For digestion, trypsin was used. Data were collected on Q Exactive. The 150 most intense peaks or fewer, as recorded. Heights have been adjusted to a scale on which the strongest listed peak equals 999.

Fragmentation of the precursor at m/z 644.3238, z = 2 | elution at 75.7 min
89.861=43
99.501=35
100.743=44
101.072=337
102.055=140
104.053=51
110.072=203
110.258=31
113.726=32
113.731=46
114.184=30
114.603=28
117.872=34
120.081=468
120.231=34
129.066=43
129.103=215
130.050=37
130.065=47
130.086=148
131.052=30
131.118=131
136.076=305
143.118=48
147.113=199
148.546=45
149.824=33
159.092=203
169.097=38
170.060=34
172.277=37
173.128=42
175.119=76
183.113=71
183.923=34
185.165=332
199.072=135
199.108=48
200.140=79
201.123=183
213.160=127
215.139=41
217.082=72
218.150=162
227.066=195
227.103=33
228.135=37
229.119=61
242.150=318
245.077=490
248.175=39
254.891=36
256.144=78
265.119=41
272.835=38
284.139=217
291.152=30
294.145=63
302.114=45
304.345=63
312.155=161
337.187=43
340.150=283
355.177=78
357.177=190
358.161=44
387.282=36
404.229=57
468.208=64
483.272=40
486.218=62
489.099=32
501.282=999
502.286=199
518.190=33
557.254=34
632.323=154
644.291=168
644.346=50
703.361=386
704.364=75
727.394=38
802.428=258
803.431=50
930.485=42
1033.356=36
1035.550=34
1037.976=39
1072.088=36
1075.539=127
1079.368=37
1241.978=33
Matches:
#1 EDLQVAMPWAK [0.99]
Elemental formula: C58H90N14O17S; Theoretical neutral mass: 1286.6329 Da; Precursor mass error: +0.1 ppm; Backbone bonds with an ion: 9 of 10; Order not shown by the fragments: E1-D2
Annotated peaks:
m/z 501.282: y4
m/z 245.077: b2
m/z 703.361: y6
m/z 101.072: immonium Q
m/z 242.150: int(LQ)
m/z 340.150: b3-H2O
m/z 802.428: y7
m/z 284.139: int(PW)
m/z 129.103: y1-H2O
m/z 159.092: immonium W
m/z 147.113: y1
m/z 502.286: y4 13C
m/z 227.066: b2-H2O
m/z 357.177: int(DLQ)
m/z 201.123: y2-NH3
m/z 218.150: y2
m/z 632.323: y5
m/z 130.086: y1-NH3
m/z 102.055: a1
m/z 200.140: y2-H2O
m/z 355.177: int(PWA)
m/z 256.144: int(PW-CO)
m/z 704.364: y6 13C
m/z 217.082: a2
m/z 468.208: b4-H2O
m/z 486.218: b4
m/z 229.119: int(DL)
m/z 404.229: y3
m/z 104.053: immonium M
m/z 803.431: y7 13C
m/z 358.161: b3
m/z 930.485: y8
m/z 483.272: y4-H2O
m/z 228.135: int(QV)